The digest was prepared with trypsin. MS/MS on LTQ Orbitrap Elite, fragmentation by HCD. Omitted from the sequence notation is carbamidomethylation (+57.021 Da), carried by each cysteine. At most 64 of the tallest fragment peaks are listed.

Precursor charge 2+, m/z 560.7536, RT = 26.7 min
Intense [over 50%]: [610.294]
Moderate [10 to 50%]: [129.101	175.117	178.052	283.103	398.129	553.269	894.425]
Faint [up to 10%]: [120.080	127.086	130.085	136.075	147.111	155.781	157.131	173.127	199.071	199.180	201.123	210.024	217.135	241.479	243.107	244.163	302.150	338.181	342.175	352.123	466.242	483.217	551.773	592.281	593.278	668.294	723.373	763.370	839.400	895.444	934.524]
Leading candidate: [-17.0265]-QGNDIGSQYR
P(correct): 0.99
Theoretical neutral mass: 1119.4945 Da | Explained intensity: 60% | Cleavages seen: 7 of 9 | Order not fixed by the main ion series: Q1-N3
Fragment annotation: 136.08 (imm Y) | 175.12 (y1+) | 283.10 (b3+) | 338.18 (y2+) | 398.13 (b4+) | 466.24 (y3+) | 553.27 (y4+) | 592.28 (y5-H2O+) | 593.28 (y5-NH3+) | 610.29 (y5+) | 723.37 (y6+)